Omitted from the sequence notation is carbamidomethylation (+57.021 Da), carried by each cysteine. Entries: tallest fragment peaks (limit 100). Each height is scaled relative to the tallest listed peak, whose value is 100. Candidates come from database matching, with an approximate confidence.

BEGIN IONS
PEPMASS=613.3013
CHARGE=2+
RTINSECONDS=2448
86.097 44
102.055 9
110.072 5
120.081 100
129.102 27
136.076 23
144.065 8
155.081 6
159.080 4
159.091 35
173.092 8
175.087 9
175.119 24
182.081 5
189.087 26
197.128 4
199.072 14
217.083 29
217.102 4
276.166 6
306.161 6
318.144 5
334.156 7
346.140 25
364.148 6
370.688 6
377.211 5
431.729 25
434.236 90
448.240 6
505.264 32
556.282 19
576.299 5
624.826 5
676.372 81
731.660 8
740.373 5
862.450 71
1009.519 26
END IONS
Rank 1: DTFWK[GG]GTTR [firm]
Modified residues: a diglycine remnant of ubiquitin on K5
Theoretical neutral mass: 1224.5887 Da
Precursor error: -0.6 ppm
Bond coverage: 7 of 8
Protein match: Scaffold protein ILK (Ilk, O55222)
Species: Mus musculus
Precursor neutral mass: 1224.588 Da
Order not fixed by the main ion series: D1-T2
Annotation: {"175.12": "y1", "276.17": "y2", "377.21": "y3", "434.24": "y4", "676.37": "y5", "862.45": "y6", "431.73": "y6(2+)", "1009.52": "y7", "505.26": "y7(2+)", "217.08": "b2", "364.15": "b3", "199.07": "b2-H2O", "346.14": "b3-H2O", "189.09": "a2", "306.16": "int(FW-CO)", "334.16": "int(FW)", "120.08": "imm. F", "159.09": "imm. W"}

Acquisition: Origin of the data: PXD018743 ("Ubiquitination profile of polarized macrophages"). This one is from Mus musculus. Enzymatic digestion was performed using trypsin. Measured on Q Exactive (HCD).